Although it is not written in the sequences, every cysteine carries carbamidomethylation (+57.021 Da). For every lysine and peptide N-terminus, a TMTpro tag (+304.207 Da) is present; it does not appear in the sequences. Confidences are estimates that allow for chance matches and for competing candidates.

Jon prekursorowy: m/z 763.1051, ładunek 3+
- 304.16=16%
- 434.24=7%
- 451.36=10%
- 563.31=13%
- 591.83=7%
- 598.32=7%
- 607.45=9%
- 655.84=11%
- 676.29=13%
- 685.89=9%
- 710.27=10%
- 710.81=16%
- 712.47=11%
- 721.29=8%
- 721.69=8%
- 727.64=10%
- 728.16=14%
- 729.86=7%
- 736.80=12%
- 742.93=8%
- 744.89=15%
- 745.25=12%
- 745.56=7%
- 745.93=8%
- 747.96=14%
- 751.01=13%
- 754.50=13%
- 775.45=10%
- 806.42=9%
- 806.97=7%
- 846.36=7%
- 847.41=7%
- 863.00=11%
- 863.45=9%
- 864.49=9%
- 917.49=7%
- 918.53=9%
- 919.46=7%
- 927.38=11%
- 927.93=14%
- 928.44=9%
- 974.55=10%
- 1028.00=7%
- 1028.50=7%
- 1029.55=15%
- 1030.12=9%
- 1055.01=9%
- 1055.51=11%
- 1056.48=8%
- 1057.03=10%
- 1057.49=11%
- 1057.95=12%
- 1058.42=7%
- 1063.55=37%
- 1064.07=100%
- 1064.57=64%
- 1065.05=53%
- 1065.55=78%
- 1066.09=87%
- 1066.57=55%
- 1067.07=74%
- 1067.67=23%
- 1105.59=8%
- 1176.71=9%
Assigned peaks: 451.36 is y(1), 607.45 is y(2), 864.49 is y(5), 1105.59 is y(7), 1176.71 is y(8), 685.89 is y(10)^2, 721.69 is y(11)^2, 806.42 is y(13)^2, 863.00 is y(14)^2, 927.93 is y(15)^2, 434.24 is b(1), 563.31 is b(2), 676.29 is b(3), 775.45 is b(4), 846.36 is b(5), 917.49 is b(6), 974.55 is b(7), 591.83 is b(9)^2, 655.84 is b(10)^2, 847.41 is y(5)-NH3, 712.47 is b(11)^2 or y(11)-H2O^2, 747.96 is b(12)^2 or y(12)-H2O^2
ID: EEIVAAGHAQLAADRK (high, 99%)
Modified residues: only the fixed ones
Molecular formula: C87[13C]14H169N25[15N]4O30
Precursor error: -0.3 ppm
Matched intensity: 19%
Cleavages seen: 13 of 15
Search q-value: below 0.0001
Observed mass: 2286.293 Da
Stretches of unproven order: A12-D14

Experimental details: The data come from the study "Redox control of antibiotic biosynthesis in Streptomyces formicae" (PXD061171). organism=Streptomyces formicae. Recorded for this sample: material: whole-cell biomass; medium: SFM agar; time: 5 days growth. The protease used was trypsin. The peptide ions were fragmented by CID; the mass spectrometer was Orbitrap Eclipse. Low-resolution MS/MS; allow 0.5 m/z on fragment masses.